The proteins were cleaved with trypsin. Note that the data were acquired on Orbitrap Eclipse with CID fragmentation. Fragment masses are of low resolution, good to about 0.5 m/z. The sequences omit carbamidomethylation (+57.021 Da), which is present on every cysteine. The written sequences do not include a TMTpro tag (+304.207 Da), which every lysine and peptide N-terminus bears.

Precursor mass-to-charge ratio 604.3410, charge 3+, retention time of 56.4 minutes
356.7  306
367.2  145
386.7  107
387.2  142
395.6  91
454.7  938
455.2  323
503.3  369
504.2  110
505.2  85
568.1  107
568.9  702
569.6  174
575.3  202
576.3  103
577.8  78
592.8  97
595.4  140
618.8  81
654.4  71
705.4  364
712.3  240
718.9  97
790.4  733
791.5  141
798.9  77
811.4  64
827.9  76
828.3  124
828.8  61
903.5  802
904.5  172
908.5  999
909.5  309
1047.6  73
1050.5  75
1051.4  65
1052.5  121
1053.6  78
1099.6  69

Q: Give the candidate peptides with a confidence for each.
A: TVGNGGLPVHAESLR, confident

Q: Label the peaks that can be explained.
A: 356.7: y6(2+), 367.2: b5(2+), 454.7: y8(2+), 568.1: y11(2+), 575.3: y5, 576.3: y5 13C, 618.8: b10(2+), 705.4: a5, 712.3: y6, 718.9: b12(2+), 790.4: b6, 791.5: b6 13C, 811.4: y7, 903.5: b7, 904.5: b7 13C, 908.5: y8, 909.5: y8 13C, 1099.6: b9

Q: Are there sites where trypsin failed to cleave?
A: No.

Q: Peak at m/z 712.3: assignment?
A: Assignment for m/z 712.3: y6, i.e. the last 6 residues (HAESLR), charge 1+.